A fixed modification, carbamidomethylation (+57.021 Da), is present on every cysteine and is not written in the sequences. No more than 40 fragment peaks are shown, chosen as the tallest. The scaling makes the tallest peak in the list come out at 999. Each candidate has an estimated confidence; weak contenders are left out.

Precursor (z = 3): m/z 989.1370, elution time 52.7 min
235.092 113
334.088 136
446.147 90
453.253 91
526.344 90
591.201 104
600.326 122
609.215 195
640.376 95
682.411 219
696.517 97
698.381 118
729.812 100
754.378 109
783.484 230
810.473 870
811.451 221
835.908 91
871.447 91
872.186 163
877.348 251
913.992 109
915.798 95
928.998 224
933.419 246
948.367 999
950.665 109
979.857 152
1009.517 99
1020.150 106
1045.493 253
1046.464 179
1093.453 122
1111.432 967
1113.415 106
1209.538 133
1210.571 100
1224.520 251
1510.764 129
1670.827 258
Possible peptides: {"VALLQDGIPLNDSGNYAIYPNQQMDSE": 0.90}
Molecular formula: C128H197N33O46S
Calculated mass: 2964.3811 Da
Cleavages seen: 8 of 26
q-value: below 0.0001
Organism: Caulobacter vibrioides
Termini: one end was not made by the enzyme
Fragment ions: 235.092 = y2 | 609.215 = y5 | 948.367 = y8 | 1111.432 = y9 | 1224.520 = y10 | 640.376 = b6 | 810.473 = b8 | 1670.827 = b16 | 591.201 = y5-H2O

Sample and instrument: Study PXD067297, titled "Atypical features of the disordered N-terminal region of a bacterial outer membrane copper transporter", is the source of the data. The specimen is from Caulobacter vibrioides NA1000. Enzymatic digestion was performed using trypsin. What were the spectra measured on? timsTOF Pro.